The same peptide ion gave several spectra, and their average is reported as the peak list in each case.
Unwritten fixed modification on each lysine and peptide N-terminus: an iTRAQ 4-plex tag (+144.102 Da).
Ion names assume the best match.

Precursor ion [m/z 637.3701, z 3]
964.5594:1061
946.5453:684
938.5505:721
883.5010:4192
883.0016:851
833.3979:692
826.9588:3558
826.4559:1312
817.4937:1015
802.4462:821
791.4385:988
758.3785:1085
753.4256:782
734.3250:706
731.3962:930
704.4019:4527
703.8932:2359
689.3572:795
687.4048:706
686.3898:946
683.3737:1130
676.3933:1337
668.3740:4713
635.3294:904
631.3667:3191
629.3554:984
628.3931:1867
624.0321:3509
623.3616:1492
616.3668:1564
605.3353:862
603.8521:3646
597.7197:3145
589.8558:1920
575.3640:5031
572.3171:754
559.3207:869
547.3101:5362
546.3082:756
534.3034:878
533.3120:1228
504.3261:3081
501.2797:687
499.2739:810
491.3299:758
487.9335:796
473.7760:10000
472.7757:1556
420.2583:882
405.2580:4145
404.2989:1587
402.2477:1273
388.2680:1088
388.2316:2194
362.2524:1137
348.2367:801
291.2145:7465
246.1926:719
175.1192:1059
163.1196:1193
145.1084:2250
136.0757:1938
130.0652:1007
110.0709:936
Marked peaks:
291.21 → y1
405.26 → y2
504.33 → y3
575.36 → y4
704.40 → y5
817.49 → y6
964.56 → y7
676.39 → y9(2+)
791.44 → y11(2+)
826.96 → y12(2+)
559.32 → b4
946.55 → b6
473.78 → b6(2+)
547.31 → b7(2+)
603.85 → b8(2+)
668.37 → b9(2+)
703.89 → b10(2+)
753.43 → b11(2+)
388.23 → y2-17
686.39 → y5-18
631.37 → p-18(3+)
402.25 → internal EK
145.11 → intact tag
687.40 → y5-18 isotope
Candidates, best first:
1) IATEKDFLEAVNK 99%
Theoretical neutral mass: 1909.0886 Da
Intensity explained: 59%
Cleavages seen: 10 of 12
Order not shown by the fragments: T3-E4, K5-D6

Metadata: The analysed material came from Plasmodium falciparum. Peptides were fragmented with HCD.